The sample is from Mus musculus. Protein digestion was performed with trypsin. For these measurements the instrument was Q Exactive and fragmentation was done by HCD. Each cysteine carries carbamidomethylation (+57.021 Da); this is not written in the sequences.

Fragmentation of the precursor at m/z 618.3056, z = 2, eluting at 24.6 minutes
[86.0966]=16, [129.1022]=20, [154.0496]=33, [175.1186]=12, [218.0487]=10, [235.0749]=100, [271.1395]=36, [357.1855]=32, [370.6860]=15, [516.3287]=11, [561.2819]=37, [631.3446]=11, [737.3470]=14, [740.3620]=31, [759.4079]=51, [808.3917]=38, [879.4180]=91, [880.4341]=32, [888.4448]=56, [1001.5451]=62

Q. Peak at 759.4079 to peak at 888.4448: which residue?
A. Peak-to-peak difference 129.0369; matches glutamate (E), residue mass 129.0426.

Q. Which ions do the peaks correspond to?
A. 175.1186 y1; 516.3287 y3; 631.3446 y4; 759.4079 y5; 888.4448 y6; 1001.5451 y7; 235.0749 b2; 86.0966 imm(L/I)

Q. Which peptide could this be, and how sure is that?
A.
* SM(+15.99)IEQDVK(+114.04)R - high, 99%

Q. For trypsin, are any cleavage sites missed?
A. None present.

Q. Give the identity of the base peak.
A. Peak m/z 235.0749 -> b2: the first 2 residues (SM), charge 1+.